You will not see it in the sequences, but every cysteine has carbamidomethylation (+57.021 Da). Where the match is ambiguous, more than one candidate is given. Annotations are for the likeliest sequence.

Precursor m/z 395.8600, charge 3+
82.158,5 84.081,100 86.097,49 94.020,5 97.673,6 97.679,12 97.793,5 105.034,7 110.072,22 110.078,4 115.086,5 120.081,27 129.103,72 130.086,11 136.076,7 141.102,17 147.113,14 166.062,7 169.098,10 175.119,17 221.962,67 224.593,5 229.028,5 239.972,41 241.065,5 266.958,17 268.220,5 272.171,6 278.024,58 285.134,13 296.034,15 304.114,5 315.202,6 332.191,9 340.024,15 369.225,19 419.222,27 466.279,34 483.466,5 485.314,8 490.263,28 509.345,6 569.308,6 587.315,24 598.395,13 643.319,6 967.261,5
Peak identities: {"175.119": "y1 +R", "272.171": "y2 +P", "369.225": "y3 +P", "466.279": "y4 +P", "285.134": "b2 +FH", "84.081": "imm K-NH3", "110.072": "imm H", "120.081": "imm F"}
Top candidate: FHM(ox)CKPPPR
Estimated probability: 0.99
PTMs: oxidation on M3
Error: -0.1 ppm
Matched intensity: 28%
Precursor neutral mass: 1184.558 Da
Likely also present: KVVISAPASGGAK/3 at m/z 395.57, with y1 147.113, y4 332.191, y6 490.263, y7 587.315, b6 598.395

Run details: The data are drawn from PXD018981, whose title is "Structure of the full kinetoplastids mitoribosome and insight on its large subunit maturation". The study covers Leishmania tarentolae and Trypanosoma cruzi cruzi. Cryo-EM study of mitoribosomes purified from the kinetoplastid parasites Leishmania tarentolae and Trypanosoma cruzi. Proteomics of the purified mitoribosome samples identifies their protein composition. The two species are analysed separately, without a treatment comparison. The protease used was trypsin. Acquisition details: instrument Q Exactive, fragmentation HCD.